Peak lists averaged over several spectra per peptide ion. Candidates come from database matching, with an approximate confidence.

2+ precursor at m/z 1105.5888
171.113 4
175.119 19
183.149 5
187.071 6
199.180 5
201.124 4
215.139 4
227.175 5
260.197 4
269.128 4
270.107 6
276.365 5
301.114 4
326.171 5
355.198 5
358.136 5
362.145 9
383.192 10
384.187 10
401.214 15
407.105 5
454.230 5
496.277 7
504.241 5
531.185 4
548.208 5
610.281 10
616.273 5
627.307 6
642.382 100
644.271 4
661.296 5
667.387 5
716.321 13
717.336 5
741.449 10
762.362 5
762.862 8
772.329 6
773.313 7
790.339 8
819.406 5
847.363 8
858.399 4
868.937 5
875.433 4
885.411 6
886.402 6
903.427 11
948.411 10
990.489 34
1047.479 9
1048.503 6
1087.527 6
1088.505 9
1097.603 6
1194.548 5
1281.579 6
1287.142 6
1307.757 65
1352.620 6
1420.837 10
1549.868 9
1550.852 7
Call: GENGW[Trp->Kynurenin]LEIPIDQLVPGDIIK (confidence 99%)
PTMs: oxidation to kynurenine on W5 | Elemental formula: C100H160N24O32 | Backbone bonds with an ion: 10 of 19 | From protein: Magnesium-transporting ATPase, P-type 1 (mgtA, P0ABB8) | Location: 167-186 | Taxon: Escherichia coli
Peak annotations:
187.07,b2
199.18,int II-CO
227.18,int II
260.20,y2
270.11,int PGD
301.11,b3
326.17,int PID
358.14,b4
362.15,int NGW[Trp->Kynurenin]
383.19,int PGDI
454.23,int PIDQ
496.28,int PGDII
531.19,b5-NH3
548.21,b5
642.38,y6
644.27,b6-NH3
661.30,b6
741.45,y7
772.33,b7-H2O
773.31,b7-NH3
790.34,b7
875.43,a8
885.41,b8-H2O
886.40,b8-NH3
903.43,b8
1307.76,y12
1420.84,y13
1549.87,y14
1550.85,y14 isotope

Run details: The sample originates from Escherichia coli. Tandem mass spectra were obtained by HCD.